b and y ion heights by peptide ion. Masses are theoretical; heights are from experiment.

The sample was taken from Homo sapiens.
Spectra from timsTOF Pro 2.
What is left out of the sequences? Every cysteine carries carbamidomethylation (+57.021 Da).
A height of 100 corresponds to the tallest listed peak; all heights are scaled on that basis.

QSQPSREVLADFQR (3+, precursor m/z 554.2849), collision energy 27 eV
pic 318.66 / 18 y5^2
pic 450.25 / 51 y3
pic 565.27 / 67 y4
pic 610.82 / 69 y10^2
pic 636.31 / 56 y5
pic 659.35 / 100 y11^2
pic 723.38 / 54 y12^2
pic 749.39 / 64 y6
pic 766.89 / 44 y13^2

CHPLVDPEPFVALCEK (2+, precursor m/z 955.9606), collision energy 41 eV
pic 298.10 / 82 b2
pic 395.15 / 100 b3
pic 436.19 / 32 y3
pic 508.23 / 39 b4
pic 549.27 / 68 y4
pic 607.30 / 14 b5
pic 620.31 / 62 y5
pic 722.33 / 62 b6
pic 948.42 / 13 b8
pic 963.50 / 32 y8
pic 1189.59 / 85 y10
pic 1192.55 / 72 b10
pic 1304.62 / 13 y11
pic 1403.69 / 65 y12
pic 1613.82 / 51 y14

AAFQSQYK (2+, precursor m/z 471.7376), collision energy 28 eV
pic 310.18 / 45 y2
pic 525.27 / 45 y4
pic 653.33 / 100 y5
pic 800.39 / 46 y6
pic 871.43 / 41 y7

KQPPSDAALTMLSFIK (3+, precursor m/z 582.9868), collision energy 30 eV
pic 494.30 / 50 y4
pic 607.38 / 100 y5
pic 724.36 / 21 b7
pic 738.42 / 71 y6
pic 795.40 / 71 b8
pic 839.47 / 79 y7
pic 908.48 / 41 b9

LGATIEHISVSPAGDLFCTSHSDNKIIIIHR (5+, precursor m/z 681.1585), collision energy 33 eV
pic 312.18 / 19 y2
pic 425.26 / 24 y3
pic 461.75 / 63 b9^2
pic 511.29 / 18 b10^2
pic 538.35 / 39 y4
pic 603.33 / 30 b12^2
pic 651.43 / 100 y5
pic 673.39 / 18 y11^2
pic 716.90 / 29 y12^2
pic 722.38 / 23 b7
pic 724.87 / 34 b15^2
pic 764.51 / 40 y6
pic 767.43 / 45 y13^2
pic 835.47 / 20 b8
pic 847.44 / 76 y14^2
pic 920.98 / 43 y15^2
pic 977.52 / 8 y16^2
pic 1035.03 / 30 y17^2
pic 1063.54 / 60 y18^2
pic 1108.60 / 8 b11
pic 1147.59 / 21 y20^2
pic 1208.71 / 32 y10